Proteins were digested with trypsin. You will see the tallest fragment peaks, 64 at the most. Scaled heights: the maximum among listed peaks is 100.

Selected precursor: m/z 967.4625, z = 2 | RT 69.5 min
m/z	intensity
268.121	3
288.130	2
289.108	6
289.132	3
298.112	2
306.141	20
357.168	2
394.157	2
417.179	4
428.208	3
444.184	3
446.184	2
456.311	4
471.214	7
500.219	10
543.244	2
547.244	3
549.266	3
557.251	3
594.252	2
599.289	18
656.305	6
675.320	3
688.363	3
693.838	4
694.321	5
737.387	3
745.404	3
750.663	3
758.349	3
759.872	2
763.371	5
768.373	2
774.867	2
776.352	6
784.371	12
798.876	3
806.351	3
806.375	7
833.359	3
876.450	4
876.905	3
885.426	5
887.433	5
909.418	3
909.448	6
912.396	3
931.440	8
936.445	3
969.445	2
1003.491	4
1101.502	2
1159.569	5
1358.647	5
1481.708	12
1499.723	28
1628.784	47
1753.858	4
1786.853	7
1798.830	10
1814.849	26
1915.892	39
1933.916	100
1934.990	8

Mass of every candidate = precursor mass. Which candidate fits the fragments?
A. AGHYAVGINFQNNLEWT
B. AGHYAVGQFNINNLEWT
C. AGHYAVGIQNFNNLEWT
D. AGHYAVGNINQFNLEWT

Answer: B

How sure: confident, 99%
Fragment assignments:
- y2 +WT, 306.141
- y6, 776.352
- y8 +NI, 1003.491
- b5, 500.219
- b6 +V, 599.289
- b7 +G, 656.305
- b8 +Q, 784.371
- b9 +F, 931.440
- b13^2+, 693.838
- b14 +L, 1499.723
- b15 +E, 1628.784
- b16 +W, 1814.849
- y2-H2O, 288.130
- y3-H2O, 417.179
- y6-H2O, 758.349
- b14-H2O, 1481.708
- b15-NH3^2+, 806.375
- a16, 1786.853
- prec, 1933.916
- int(NNLE), 471.214